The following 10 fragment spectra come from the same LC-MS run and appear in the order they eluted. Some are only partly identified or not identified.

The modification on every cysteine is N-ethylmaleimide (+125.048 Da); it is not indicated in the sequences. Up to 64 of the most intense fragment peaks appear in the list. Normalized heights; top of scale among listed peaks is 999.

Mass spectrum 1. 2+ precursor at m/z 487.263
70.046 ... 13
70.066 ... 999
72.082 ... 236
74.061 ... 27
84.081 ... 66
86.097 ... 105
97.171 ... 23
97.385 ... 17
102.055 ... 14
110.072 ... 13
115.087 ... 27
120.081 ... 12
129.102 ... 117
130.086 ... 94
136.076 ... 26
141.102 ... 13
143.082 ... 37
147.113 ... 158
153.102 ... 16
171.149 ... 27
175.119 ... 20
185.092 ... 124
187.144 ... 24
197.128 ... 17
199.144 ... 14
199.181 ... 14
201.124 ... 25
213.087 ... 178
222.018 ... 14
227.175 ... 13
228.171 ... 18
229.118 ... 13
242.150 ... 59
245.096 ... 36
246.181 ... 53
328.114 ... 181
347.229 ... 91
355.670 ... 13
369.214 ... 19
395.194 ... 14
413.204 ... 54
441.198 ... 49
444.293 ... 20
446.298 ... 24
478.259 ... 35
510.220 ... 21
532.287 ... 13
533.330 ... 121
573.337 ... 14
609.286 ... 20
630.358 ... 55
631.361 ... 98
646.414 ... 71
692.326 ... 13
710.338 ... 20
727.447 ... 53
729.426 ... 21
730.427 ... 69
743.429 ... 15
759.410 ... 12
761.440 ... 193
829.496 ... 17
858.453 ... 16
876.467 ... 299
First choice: PDDISVTVK (0.99)
Peak identities: Imm-P (70.066); Imm-V (72.082); Imm-T (74.061); Imm-K-NH3 (84.081); Imm-L/I (86.097); y1-H2O (129.102); y1-NH3 (130.086); y1 (147.113); a2 (185.092); IS internal (201.124); b2 (213.087); y2-H2O (228.171); DI internal (229.118); y2 (246.181); b3 (328.114); y3 (347.229); a4 (413.204); b4 (441.198); y4 (446.298); parent-H2O++ (478.259); b5-H2O (510.220); y5 (533.330); b6-H2O (609.286); y6 (646.414); b7-H2O (710.338); y7-H2O (743.429); y7 (761.440); y8-H2O (858.453); y8 (876.467)

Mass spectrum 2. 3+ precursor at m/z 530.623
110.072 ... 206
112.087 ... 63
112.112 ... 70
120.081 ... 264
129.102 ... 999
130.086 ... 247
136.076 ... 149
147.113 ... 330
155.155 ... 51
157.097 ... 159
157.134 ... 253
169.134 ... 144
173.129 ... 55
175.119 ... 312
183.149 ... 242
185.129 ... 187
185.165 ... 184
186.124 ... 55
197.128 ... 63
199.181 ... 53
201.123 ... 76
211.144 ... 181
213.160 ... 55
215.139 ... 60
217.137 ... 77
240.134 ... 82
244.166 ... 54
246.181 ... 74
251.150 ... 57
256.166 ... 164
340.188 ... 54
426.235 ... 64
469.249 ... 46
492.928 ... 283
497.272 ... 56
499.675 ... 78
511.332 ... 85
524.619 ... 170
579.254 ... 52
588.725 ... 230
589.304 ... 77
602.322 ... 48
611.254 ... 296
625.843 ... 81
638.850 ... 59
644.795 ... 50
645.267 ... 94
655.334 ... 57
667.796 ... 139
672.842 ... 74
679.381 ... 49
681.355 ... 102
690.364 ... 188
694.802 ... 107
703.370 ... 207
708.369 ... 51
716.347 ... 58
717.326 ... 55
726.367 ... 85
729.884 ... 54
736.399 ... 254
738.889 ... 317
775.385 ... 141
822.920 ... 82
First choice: [Delta:H(2)C(2)]-IAEKEEKGNAFTVK (0.45)
Peak identities: a1 (112.112); Imm-F (120.081); y1-H2O (129.102); y1-NH3 (130.086); y1 (147.113); a2 (183.149); b2 (211.144); y2 (246.181); b3 (340.188); y9++ (497.272); parent-H2O+++ (524.619); y11++ (625.843); b12++ (672.842); y6 (679.381); y12-H2O++ (681.355); y12++ (690.364); b6 (726.367); y7 (736.399)

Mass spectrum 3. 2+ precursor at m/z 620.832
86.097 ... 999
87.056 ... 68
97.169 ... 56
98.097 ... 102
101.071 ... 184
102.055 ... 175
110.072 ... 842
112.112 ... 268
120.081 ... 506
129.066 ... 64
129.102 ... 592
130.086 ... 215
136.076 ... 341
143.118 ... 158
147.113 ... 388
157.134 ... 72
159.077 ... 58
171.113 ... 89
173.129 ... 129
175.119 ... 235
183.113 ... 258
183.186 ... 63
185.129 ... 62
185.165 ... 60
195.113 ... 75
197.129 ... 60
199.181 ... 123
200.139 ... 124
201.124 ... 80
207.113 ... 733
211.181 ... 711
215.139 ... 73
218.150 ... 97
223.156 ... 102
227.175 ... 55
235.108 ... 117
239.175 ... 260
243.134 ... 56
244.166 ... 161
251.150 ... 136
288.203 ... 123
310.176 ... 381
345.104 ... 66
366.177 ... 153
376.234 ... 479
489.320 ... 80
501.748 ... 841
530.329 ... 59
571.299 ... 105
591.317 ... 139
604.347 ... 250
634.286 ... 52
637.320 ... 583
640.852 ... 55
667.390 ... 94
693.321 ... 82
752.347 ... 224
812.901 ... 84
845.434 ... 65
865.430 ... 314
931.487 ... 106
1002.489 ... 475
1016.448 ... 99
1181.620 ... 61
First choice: [Delta:H(2)C(2)]-VLHIDPTEYK (0.65)
Peak identities: Imm-L/I (86.097); a1 (98.097); Imm-E (102.055); Imm-H (110.072); y1-H2O (129.102); y1-NH3 (130.086); Imm-Y (136.076); y1 (147.113); a2 (211.181); LH-CO internal (223.156); b2 (239.175); LH internal (251.150); y2 (310.176); HID internal (366.177); b3 (376.234); b4 (489.320); y8++ (501.748); b5 (604.347); y5 (637.320); y6 (752.347); y7 (865.430); b8 (931.487); y8 (1002.489)

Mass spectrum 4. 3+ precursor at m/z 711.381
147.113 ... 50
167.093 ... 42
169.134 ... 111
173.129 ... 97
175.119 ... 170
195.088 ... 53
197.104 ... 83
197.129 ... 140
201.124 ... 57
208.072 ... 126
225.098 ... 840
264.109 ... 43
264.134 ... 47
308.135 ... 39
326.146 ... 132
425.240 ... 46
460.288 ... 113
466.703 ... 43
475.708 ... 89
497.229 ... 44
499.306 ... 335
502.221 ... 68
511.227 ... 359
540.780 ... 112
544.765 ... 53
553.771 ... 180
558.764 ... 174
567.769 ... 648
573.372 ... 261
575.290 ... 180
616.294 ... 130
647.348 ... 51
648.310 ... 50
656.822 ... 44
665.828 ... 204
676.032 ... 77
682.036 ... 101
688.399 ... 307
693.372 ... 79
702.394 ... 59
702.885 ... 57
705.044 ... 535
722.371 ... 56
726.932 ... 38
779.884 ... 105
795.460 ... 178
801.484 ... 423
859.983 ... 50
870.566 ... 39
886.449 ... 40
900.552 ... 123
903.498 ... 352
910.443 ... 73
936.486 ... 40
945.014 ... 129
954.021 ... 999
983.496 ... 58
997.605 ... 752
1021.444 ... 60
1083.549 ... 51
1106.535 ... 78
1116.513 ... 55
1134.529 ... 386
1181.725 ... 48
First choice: SHTSEHRDALPVLDITALR via the M+1 peak (0.99)
Peak identities: PV-CO internal (169.134); y1 (175.119); a2 (197.104); PV internal (197.129); b2 (225.098); b3-H2O (308.135); b3 (326.146); PVLD internal (425.240); y4 (460.288); b8-H2O++ (466.703); b8++ (475.708); y9++ (499.306); b9-H2O++ (502.221); b9++ (511.227); b10-H2O++ (558.764); b10++ (567.769); y5 (573.372); b11++ (616.294); b12-H2O++ (656.822); b12++ (665.828); y18+++ (682.036); y6 (688.399); parent-H2O+++ (705.044); b13++ (722.371); y13++ (726.932); b14++ (779.884); y14++ (795.460); y7 (801.484); y15++ (859.983); y8 (900.552); y16++ (903.498); y17-H2O++ (945.014); y17++ (954.021); y9 (997.605); b9 (1021.444); a10 (1106.535); b10-H2O (1116.513); b10 (1134.529); y11 (1181.725)

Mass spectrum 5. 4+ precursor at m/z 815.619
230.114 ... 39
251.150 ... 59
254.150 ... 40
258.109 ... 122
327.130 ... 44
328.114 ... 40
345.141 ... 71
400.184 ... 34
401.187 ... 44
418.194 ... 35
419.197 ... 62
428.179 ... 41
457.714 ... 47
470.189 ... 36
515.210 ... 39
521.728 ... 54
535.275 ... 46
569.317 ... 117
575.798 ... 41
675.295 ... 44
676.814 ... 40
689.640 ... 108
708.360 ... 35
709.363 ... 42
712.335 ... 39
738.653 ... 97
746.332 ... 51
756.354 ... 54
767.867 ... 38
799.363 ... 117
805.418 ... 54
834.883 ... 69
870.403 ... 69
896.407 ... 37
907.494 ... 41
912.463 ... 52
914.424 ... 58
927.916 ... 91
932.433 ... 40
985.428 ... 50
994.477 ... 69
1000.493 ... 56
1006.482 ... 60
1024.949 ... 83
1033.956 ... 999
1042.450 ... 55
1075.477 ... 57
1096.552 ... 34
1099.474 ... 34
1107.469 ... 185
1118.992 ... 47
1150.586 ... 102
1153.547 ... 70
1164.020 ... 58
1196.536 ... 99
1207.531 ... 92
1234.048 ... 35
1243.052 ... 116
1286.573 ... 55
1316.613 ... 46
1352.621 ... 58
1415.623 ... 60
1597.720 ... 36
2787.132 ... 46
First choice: DAASTSAAVASIM[Oxidation]PDDAASSAGVSDYFDHKER via the M+1 peak (0.99)
Peak identities: a3 (230.114); b3 (258.109); b4-H2O (327.130); PDD internal (328.114); b4 (345.141); ASIM[Oxidation] internal (419.197); b5-H2O (428.179); PDDAA internal (470.189); b6-H2O (515.210); y4 (569.317); b8 (675.295); y11++ (676.814); y19+++ (689.640); y12++ (712.335); y20+++ (738.653); b9-H2O (756.354); y14++ (799.363); y15++ (834.883); y16++ (870.403); b11-H2O (914.424); y17++ (927.916); b11 (932.433); y18++ (985.428); y7 (994.477); y19-H2O++ (1024.949); y19++ (1033.956); y20-CH4SO++ (1075.477); y20++ (1107.469); y21++ (1164.020); y9 (1196.536); y22++ (1207.531); y23-H2O++ (1234.048); y23++ (1243.052); y11 (1352.621); y14 (1597.720)

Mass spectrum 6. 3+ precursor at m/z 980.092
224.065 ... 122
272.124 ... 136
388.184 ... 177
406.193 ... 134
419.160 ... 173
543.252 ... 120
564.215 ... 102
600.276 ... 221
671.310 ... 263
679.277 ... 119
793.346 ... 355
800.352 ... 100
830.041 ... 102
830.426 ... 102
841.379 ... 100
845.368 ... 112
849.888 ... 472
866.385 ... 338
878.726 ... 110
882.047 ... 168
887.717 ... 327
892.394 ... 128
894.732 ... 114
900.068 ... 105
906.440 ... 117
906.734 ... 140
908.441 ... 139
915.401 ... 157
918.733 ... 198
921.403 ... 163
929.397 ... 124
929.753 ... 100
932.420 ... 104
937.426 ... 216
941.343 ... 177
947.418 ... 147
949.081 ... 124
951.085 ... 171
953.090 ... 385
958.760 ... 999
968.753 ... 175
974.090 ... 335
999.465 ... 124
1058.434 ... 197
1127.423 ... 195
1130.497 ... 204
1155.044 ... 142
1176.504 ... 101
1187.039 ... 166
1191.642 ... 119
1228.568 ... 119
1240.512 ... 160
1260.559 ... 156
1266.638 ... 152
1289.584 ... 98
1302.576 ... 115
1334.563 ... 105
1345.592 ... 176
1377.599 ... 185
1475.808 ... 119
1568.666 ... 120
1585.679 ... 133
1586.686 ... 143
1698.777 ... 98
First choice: SPSMM[Dioxidation]LM[Oxidation]DWILGNNNKEEEAGHQTTG (0.50); else SPSM[Dioxidation]MLM[Oxidation]DWILGNNNKEEEAGHQTTG (0.40)
Peak identities under the best match: b3 (272.124); y4-H2O (388.184); y4 (406.193); y5 (543.252); y6 (600.276); y7 (671.310); b6 (679.277); y15++ (793.346); y8 (800.352); y16-NH3++ (841.379); y16++ (849.888); y17++ (906.440); y24+++ (918.733); y9 (929.397); b16-NH3++ (932.420); b8 (941.343); y25+++ (951.085); parent-CH4SO+++ (958.760); parent-H2O+++ (974.090); y18++ (999.465); y10 (1058.434); b9 (1127.423); y20++ (1130.497); y21-CH4SO++ (1155.044); b10-CH4SO (1176.504); y21++ (1187.039); b10 (1240.512); b11-CH4SO (1289.584); y24-CH4SO++ (1345.592); y24++ (1377.599); y15-NH3 (1568.666); y15 (1585.679); y15 isotope (1586.686); y16 (1698.777)

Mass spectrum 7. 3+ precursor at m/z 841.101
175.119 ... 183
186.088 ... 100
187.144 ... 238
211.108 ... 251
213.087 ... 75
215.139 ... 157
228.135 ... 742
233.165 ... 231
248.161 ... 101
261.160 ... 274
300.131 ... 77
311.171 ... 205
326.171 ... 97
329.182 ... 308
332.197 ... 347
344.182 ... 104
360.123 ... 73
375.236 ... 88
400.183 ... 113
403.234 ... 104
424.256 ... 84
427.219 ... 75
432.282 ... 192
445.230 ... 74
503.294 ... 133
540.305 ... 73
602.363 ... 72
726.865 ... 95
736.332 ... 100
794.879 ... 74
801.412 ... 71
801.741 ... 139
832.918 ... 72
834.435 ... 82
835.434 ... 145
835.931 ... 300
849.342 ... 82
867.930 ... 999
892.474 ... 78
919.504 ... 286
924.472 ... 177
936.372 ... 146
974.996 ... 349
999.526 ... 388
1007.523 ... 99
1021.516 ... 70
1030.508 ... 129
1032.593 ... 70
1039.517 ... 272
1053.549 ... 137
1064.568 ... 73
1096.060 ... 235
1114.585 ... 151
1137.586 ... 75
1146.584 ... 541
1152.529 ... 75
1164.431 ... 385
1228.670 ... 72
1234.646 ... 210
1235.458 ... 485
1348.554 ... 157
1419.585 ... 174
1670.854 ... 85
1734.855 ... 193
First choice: VQTLETLPM[Oxidation]DFTKPHAFDALTK via the M+2 peak (0.90)
Peak identities: TL-CO internal (187.144); b2-NH3 (211.108); TL internal (215.139); b2 (228.135); y2 (248.161); b3-H2O (311.171); TLE-H2O internal (326.171); b3 (329.182); TLE internal (344.182); PM[Oxidation]D internal (360.123); b4-H2O (424.256); y4 (432.282); TLET internal (445.230); PM[Oxidation]DFTK internal (736.332); parent-H2O+++ (834.435); y15-CH4SO++ (835.931); y15++ (867.930); y16-CH4SO++ (892.474); y16++ (924.472); y17++ (974.996); y9 (999.526); y18-CH4SO++ (1007.523); y18-H2O++ (1030.508); y18++ (1039.517); y19++ (1096.060); y20-CH4SO++ (1114.585); y20-H2O++ (1137.586); y20++ (1146.584); y11 (1228.670); y15-CH4SO (1670.854); y15 (1734.855)

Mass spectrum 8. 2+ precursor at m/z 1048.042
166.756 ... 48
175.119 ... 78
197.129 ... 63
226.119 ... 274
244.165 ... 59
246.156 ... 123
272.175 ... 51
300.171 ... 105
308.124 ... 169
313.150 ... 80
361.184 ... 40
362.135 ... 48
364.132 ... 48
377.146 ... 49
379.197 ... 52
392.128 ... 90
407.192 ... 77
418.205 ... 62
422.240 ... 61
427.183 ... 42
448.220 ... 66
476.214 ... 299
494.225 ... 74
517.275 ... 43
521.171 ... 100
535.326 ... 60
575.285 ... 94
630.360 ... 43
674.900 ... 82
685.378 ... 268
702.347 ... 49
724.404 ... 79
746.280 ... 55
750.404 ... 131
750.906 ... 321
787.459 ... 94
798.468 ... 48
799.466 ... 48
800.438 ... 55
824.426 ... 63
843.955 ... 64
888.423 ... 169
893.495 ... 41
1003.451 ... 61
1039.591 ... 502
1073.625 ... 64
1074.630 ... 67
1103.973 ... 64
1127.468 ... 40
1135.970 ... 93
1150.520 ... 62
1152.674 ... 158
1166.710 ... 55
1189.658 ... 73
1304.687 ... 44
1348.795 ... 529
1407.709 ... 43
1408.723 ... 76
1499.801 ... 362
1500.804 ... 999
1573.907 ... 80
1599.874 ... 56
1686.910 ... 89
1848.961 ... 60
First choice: YCEPQPVLPQALLVENR via the M+1 peak (0.99)
Peak identities: y1 (175.119); a2 (364.132); b2 (392.128); y3 (418.205); PQPV internal (422.240); y4 (517.275); b3 (521.171); PQPVL internal (535.326); y5 (630.360); y12++ (674.900); b5 (746.280); y14++ (787.459); y9 (1039.591); y10 (1152.674); y12 (1348.795); y14 (1573.907)

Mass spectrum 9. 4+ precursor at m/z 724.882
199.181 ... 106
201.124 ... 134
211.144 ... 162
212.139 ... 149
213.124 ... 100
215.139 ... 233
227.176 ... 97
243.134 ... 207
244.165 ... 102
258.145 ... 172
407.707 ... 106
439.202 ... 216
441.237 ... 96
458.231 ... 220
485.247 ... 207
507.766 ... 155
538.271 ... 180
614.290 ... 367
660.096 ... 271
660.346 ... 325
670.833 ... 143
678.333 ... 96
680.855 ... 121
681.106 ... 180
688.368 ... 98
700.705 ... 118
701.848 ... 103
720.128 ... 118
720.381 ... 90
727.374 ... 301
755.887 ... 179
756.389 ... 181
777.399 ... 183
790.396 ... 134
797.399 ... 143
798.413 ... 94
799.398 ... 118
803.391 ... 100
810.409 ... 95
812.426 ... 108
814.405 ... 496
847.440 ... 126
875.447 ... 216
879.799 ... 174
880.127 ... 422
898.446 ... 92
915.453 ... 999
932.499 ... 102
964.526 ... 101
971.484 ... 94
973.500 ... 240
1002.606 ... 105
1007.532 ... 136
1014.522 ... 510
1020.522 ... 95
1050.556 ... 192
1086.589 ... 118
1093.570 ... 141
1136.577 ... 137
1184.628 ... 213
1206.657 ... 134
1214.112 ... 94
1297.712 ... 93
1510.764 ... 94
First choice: VGTPICVPSKEFVDIGIVTSIESNHK via the M+2 peak (0.99)
Peak identities: VT internal (201.124); PI internal (211.144); IE-CO internal (215.139); IE internal (243.134); b3 (258.145); y7++ (407.707); PIC internal (439.202); y8++ (458.231); y4 (485.247); y9++ (507.766); PICV internal (538.271); y5 (614.290); y23++++ (660.096); y23++++ isotope (660.346); b6-H2O (678.333); PSKEFV internal (688.368); y19+++ (700.705); parent-NH3++++ (720.128); parent-NH3++++ isotope (720.381); y6 (727.374); b7-H2O (777.399); b14-H2O++ (790.396); b14++ (799.398); y7 (814.405); y22+++ (847.440); b16-H2O++ (875.447); y23+++ (879.799); y23+++ isotope (880.127); y8 (915.453); y9 (1014.522); y19++ (1050.556); y11 (1184.628); y21++ (1214.112); y12 (1297.712)

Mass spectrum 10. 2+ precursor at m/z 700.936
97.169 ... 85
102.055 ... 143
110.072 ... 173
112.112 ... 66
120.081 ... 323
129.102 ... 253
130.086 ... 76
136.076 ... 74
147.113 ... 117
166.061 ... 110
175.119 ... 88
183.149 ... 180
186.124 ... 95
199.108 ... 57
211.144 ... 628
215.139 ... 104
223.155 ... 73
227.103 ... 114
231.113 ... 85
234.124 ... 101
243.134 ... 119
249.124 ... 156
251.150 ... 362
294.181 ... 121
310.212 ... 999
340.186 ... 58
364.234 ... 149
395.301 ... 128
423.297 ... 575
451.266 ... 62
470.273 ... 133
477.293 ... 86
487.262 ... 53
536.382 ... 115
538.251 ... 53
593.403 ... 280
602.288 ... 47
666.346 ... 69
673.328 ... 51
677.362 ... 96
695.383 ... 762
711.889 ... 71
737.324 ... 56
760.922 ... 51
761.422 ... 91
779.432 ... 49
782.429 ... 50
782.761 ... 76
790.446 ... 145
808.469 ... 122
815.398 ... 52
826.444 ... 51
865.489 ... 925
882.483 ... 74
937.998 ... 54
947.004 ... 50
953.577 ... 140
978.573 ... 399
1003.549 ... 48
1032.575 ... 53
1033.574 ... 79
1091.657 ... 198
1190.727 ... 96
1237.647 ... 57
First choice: [Delta:H(2)C(2)]-LAVLLGLPQPPTR (0.85)
Peak identities: a1 (112.112); y1 (175.119); a2 (183.149); PT internal (199.108); b2 (211.144); b3 (310.212); a4 (395.301); b4 (423.297); y4 (470.273); b5 (536.382); b6 (593.403); y6 (695.383); y7 (808.469); y8 (865.489); y9 (978.573); y10 (1091.657); y11 (1190.727)

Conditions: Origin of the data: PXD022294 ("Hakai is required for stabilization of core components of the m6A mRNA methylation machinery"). Organism of origin: Drosophila melanogaster. Sample conditions: strain: S2R+; material: cells; genotype: control knockdown (lacZ dsRNA). Enzyme used for proteolysis: trypsin. The peptide ions were fragmented by HCD; the mass spectrometer was Q Exactive Plus.